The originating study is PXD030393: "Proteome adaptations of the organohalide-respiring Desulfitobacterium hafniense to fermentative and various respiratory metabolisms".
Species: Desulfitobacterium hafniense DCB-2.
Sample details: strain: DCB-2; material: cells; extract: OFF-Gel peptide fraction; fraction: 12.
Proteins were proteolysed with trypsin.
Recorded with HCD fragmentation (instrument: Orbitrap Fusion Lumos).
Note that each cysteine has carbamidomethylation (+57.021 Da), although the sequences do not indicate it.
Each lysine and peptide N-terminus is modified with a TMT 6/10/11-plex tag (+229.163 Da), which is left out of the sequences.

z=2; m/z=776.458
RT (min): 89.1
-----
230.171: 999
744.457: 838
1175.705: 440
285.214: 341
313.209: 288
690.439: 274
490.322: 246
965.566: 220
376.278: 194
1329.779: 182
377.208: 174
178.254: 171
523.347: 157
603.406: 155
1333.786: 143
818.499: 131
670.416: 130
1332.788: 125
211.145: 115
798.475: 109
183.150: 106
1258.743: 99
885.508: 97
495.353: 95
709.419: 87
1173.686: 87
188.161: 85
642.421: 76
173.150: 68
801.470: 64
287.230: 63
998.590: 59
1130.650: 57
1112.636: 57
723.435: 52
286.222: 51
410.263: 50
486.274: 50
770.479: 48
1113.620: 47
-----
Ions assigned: {"376.28": "y1 +K", "490.32": "y2 +N", "603.41": "y3 +L", "690.44": "y4 +S", "818.50": "y5 +Q", "965.57": "y6 +F", "1175.71": "y8 +PL", "377.21": "b1 +M[+15.9949]", "801.47": "y5-NH3", "410.26": "b2-CH4SO", "523.35": "b3-CH4SO", "670.42": "b4-CH4SO", "798.48": "b5-CH4SO", "885.51": "b6-CH4SO", "998.59": "b7-CH4SO", "1112.64": "b8-CH4SO", "744.46": "prec-CH4SO²⁺", "486.27": "PLFQ internal", "230.17": "cleaved tag"}
Shortlist: {"M[+15.9949]PLFQSLNK": "very strong, 99%"}
Modifications: oxidation on M1 | Chemical formula: C65[13C]8H120N14[15N]2O18S | Intensity explained: 65% | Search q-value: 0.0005 | Precursor neutral mass: 1550.901 Da | Residues the ladder does not order: P2-L3